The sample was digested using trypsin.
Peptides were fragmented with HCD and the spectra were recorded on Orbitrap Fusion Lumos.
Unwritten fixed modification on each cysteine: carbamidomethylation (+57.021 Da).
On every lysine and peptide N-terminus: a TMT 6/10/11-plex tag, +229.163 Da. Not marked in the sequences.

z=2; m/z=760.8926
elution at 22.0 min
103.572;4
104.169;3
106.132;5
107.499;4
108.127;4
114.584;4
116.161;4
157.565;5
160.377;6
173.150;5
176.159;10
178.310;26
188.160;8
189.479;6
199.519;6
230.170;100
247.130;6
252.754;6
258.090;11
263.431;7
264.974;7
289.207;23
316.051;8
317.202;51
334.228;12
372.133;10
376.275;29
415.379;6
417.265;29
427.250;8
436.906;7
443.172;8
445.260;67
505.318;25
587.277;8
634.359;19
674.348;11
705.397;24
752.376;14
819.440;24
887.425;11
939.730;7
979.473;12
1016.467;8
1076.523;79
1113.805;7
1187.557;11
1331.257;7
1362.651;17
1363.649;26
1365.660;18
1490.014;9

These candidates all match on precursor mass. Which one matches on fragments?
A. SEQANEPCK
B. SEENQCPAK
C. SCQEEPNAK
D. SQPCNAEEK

D: SQPCNAEEK.

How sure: 99%
Peak identities: 230.170 -> tag ion | 258.090 -> int(PC) | 289.207 -> a1 | 317.202 -> b1 | 372.133 -> int(PCN) | 376.275 -> y1 | 417.265 -> a2 | 427.250 -> b2-H2O | 443.172 -> int(PCNA) | 445.260 -> b2 | 505.318 -> y2 | 634.359 -> y3 | 705.397 -> y4 | 752.376 -> precursor-NH3++ | 819.440 -> y5 | 887.425 -> b6 | 979.473 -> y6 | 1016.467 -> b7 | 1076.523 -> y7 | 1187.557 -> y8-NH3